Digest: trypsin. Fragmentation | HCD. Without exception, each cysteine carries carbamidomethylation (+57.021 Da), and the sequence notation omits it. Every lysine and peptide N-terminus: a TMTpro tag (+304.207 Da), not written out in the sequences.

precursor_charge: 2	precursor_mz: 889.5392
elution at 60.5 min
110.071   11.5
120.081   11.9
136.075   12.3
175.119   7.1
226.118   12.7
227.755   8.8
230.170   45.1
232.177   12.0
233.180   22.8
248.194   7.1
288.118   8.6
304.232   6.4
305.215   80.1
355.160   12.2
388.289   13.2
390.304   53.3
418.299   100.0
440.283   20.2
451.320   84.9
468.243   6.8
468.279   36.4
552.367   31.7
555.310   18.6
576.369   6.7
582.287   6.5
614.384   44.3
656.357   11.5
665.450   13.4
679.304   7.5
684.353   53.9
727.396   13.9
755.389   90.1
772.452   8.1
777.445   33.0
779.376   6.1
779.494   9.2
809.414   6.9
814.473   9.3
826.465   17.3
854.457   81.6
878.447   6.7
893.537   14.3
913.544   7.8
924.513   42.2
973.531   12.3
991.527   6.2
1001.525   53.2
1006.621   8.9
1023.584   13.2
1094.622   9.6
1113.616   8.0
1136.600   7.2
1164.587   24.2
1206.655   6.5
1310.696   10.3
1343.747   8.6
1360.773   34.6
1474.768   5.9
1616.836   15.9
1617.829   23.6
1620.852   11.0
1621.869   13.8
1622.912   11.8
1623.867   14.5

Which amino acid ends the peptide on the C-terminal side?
K, that is, lysine.

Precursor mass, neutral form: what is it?
1777.064 Da, from (m/z − 1.00728) × 2.

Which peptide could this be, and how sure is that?
IPQELNNITK, probability 99%

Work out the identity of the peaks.
451.320	y(1)
552.367	y(2)
665.450	y(3)
779.494	y(4)
893.537	y(5)
1006.621	y(6)
1360.773	y(9)
418.299	b(1)
772.452	b(4)
1113.616	b(7)
1343.747	y(9)-NH3
390.304	a(1)
355.160	internal-PQE
468.243	internal-PQEL
582.287	internal-PQELN
305.215	intact tag

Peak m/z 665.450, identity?
That peak, m/z 665.450, is y(3): the last 3 residues (ITK), charge 1+.

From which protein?
RNA-binding protein 27 (RBM27, Q9P2N5), residues 607 to 616.

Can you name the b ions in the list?
b1, b4 and b7.

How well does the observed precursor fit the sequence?
The theoretical m/z is 889.5370, which gives an error of +2.5 ppm.